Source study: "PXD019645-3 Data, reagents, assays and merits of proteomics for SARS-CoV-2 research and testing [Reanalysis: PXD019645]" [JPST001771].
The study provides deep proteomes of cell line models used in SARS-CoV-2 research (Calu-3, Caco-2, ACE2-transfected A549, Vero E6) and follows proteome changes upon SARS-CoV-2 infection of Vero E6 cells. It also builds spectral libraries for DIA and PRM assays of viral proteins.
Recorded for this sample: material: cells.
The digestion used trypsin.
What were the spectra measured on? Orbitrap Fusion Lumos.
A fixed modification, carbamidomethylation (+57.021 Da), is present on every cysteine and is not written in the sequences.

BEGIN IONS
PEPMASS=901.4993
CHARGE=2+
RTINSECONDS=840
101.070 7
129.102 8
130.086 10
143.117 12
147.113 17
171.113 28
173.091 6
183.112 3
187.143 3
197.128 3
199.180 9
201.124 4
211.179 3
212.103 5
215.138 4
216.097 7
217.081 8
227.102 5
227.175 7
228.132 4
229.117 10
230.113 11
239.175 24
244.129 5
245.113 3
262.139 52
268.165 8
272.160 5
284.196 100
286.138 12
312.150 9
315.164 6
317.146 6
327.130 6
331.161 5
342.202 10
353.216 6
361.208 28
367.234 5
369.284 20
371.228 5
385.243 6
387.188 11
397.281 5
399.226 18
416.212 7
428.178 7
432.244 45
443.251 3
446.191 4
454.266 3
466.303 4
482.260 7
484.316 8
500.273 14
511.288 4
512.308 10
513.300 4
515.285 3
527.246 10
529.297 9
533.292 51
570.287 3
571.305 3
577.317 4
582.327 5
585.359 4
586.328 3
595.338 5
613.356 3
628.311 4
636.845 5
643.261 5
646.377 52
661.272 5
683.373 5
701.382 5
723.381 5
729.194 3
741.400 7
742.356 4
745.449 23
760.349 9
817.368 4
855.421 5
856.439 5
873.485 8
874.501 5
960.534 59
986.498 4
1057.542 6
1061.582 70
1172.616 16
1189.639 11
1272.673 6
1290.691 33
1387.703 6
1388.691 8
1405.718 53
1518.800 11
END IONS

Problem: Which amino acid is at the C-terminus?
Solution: Lysine, i.e. K.

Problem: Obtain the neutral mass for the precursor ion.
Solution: Taking the proton mass 1.00728 off the m/z and then multiplying by 2 gives 1800.984 Da.

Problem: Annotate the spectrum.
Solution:
y1	147.11
y2	262.14
y3	361.21
y4	432.24
y5	533.29
y6	646.38
y7	745.45
y9	960.53
y10	1061.58
y11	1189.64
y12	1290.69
y13	1405.72
y14	1518.80
b2	171.11
b3	284.20
b4	397.28
b5	512.31
b6	613.36
b10	1057.54
y1-H2O	129.10
y1-NH3	130.09
y2-H2O	244.13
y2-NH3	245.11
y5-H2O	515.29
y11-NH3	1172.62
y12-H2O	1272.67
y12-H2O++	636.85
y13-H2O	1387.70
y13-NH3	1388.69
a2	143.12
a4	369.28
a5	484.32
a6	585.36
int(TA)	173.09
int(LT-CO)	187.14
int(LT-H2O)	197.13
int(LL-CO)	199.18
int(LD-CO)	201.12
int(TQ-H2O)	212.10
int(LT)	215.14
int(SQ)	216.10
int(DT)	217.08
int(LL)	227.18
int(QV)	228.13
int(LD)	229.12
int(TQ)	230.11
int(TAV)	272.16
int(AVD)	286.14
int(SQV)	315.16
int(QTS)	317.15
int(TQT)	331.16
int(LLD)	342.20
int(VLTA)	385.24
int(TAVD)	387.19
int(GLLD)	399.23
int(TSQV)	416.21
int(LLDT)	443.25
int(DTQT)	446.19
imm Q	101.07

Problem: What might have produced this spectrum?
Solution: {"LGLLDTQTSQVLTAVDK": 0.99}

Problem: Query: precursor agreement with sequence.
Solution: From the calculated m/z, 901.4989, an error of +0.4 ppm follows.